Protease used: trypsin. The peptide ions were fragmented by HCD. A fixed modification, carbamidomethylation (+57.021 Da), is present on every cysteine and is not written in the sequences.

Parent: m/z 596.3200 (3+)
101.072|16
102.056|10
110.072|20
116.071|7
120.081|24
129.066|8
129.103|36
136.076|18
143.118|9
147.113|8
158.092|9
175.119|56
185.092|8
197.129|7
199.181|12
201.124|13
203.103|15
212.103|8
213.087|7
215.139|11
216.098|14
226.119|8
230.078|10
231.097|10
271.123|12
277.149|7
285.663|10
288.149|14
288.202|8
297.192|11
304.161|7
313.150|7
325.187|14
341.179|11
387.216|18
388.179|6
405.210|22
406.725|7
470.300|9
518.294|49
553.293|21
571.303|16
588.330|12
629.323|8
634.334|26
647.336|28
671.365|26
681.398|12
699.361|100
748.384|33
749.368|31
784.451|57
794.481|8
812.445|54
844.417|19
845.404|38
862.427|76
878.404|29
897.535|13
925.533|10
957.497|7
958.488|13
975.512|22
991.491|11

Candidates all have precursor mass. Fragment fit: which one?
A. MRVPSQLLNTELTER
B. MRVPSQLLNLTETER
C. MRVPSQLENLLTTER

Answer: A, MRVPSQLLNTELTER. b and y ions that find a matching peak: 15 for A, 13 for B and 10 for C.

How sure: very high, 99%
Annotation: {"101.072": "Imm-Q", "102.056": "Imm-E", "158.092": "y_1-NH3", "175.119": "y_1", "185.092": "internal PS", "197.129": "internal VP", "203.103": "internal TE-CO", "213.087": "internal TE-H2O", "215.139": "internal LT", "216.098": "internal SQ", "231.097": "internal TE", "271.123": "b_2-NH3", "277.149": "b_5-H2O(2+)", "288.149": "b_2", "304.161": "y_2", "313.150": "internal PSQ", "341.179": "b_6-H2O(2+)", "387.216": "b_3", "388.179": "y_3-NH3", "405.210": "y_3", "406.725": "b_7(2+)", "518.294": "y_4", "553.293": "b_5-H2O", "571.303": "b_5", "629.323": "y_5-H2O", "647.336": "y_5", "671.365": "a_6", "699.361": "b_6", "748.384": "y_6", "784.451": "a_7", "812.445": "b_7", "844.417": "y_7-H2O", "845.404": "y_7-NH3", "862.427": "y_7", "897.535": "a_8", "925.533": "b_8", "957.497": "y_8-H2O", "958.488": "y_8-NH3", "975.512": "y_8"}